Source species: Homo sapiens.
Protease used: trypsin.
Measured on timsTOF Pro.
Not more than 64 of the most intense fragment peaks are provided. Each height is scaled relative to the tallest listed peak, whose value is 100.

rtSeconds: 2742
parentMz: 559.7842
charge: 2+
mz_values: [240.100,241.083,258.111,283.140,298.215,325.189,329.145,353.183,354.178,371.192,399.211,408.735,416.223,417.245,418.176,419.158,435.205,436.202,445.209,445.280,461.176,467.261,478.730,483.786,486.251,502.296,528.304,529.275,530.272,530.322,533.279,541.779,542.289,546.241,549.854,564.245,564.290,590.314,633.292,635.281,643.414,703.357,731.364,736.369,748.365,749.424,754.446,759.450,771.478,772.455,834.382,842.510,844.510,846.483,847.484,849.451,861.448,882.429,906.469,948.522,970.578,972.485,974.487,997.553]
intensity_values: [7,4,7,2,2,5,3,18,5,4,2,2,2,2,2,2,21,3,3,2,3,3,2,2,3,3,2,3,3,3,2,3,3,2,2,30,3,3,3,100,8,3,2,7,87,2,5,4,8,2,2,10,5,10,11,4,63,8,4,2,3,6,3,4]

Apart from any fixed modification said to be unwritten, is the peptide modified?
No modification to report.

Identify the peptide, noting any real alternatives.
EQLLAEMER
Posterior probability: 0.99

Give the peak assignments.
y3: 435.205
y4: 564.245
y5: 635.281
y6: 748.365
y7: 861.448
b2: 258.111
b3: 371.192
y3-NH3: 418.176
y8-NH3: 972.485
y8-H2O(2+): 486.251
b2-H2O: 240.100
b2-NH3: 241.083
b3-H2O: 353.183
int LAEM: 445.209

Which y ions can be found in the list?
y3, y4, y5, y6 and y7.

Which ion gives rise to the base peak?
m/z 635.281 is labelled y5, which refers to the last 5 residues (AEMER), charge 1+.

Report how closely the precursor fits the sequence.
Error +9.0 ppm vs. calculated m/z 559.7792.

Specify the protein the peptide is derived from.
Liprin-alpha-3 (PPFIA3, O75145), residues 481 to 489.